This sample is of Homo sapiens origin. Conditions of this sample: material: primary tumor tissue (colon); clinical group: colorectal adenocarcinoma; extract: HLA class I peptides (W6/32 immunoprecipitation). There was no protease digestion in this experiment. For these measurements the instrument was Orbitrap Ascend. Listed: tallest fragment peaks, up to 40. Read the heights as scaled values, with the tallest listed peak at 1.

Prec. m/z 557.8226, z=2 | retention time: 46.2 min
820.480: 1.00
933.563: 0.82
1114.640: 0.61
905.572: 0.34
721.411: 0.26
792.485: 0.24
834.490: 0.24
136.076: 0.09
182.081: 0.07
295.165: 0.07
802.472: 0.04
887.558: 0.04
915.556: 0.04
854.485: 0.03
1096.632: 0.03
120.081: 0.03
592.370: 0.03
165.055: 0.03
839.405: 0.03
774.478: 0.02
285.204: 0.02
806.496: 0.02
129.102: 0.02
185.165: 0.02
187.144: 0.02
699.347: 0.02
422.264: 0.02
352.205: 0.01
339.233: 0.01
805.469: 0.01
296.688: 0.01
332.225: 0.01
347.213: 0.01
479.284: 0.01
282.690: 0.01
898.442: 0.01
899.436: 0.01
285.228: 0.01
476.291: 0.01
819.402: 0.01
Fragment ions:
182.081 → y1 +Y
295.165 → y2 +I
285.204 → b2 +RK
422.264 → b3 +H
479.284 → b4 +G
592.370 → b5 +L
296.688 → b5^2
721.411 → b6 +E
820.480 → b7 +V
933.563 → b8 +I
352.205 → b6-18^2
802.472 → b7-18
915.556 → b8-18
792.485 → a7
905.572 → a8
1114.640 → p
136.076 → immonium Y
Peptide call: RKHGLEVIY
Confidence: firm
Alternatives: nothing close
Modified residues: none
Cleavages seen: 7 of 8
From protein: Heat shock protein HSP 90-alpha (HSP90AA1, P07900)
Species: Homo sapiens
Neutral mass: 1113.631 Da